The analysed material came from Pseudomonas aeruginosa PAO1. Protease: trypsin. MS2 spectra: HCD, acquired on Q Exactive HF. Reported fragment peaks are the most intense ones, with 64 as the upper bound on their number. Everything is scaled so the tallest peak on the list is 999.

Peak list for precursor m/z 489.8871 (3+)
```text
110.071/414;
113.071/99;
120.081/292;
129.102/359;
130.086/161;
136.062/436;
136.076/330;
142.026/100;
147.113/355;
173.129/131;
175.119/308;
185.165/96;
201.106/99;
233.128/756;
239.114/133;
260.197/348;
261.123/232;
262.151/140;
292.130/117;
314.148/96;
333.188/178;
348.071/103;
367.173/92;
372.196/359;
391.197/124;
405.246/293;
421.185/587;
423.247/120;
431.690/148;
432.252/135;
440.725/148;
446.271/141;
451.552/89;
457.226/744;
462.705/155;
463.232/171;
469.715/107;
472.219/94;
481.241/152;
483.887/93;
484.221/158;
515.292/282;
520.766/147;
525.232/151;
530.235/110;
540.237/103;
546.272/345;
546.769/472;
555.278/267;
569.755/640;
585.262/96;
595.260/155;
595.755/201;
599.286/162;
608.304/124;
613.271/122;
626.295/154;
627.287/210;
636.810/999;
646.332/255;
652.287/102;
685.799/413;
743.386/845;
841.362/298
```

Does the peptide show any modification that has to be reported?
Yes, the peptide is modified: phosphorylation on S8.

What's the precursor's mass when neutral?
The value is 1466.639 Da, the product of (m/z − 1.00728) and 3.

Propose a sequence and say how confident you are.
PYQTHPMS[Phospho]IASR (99%)

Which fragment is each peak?
110.071 H immonium, 136.076 Y immonium, 175.119 y1, 233.128 a2, 239.114 internal-TH, 261.123 b2, 262.151 y2, 292.130 internal-YQ, 314.148 b5(2+), 333.188 y3, 367.173 internal-QTH, 372.196 y7-H3PO4(2+), 421.185 y7(2+), 440.725 y8-H3PO4(2+), 446.271 y4, 457.226 precursor-H3PO4(3+), 462.705 b8-H3PO4(2+), 472.219 b4-H2O, 483.887 precursor-H2O(3+), 484.221 precursor-H2O(3+)+i, 515.292 y5-H3PO4, 530.235 internal-YQTH, 540.237 y9(2+), 555.278 y10-H3PO4(2+), 595.260 y5-H2O, 595.755 y10-NH3(2+), 613.271 y5, 627.287 b5, 636.810 y11-H3PO4(2+), 646.332 y6-H3PO4, 685.799 y11(2+), 743.386 y7-H3PO4, 841.362 y7

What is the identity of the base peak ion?
m/z 636.810: y11-H3PO4(2+), the last 11 residues (YQTHPMSIASR), charge 2+ after loss of phosphoric acid.

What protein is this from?
Probable pyridoxamine 5'-phosphate oxidase (phzG2, Q820A5), residues 133 to 144 (other genes whose proteins hold it: 1).

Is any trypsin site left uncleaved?
No, none.

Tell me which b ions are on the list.
b2 and b5.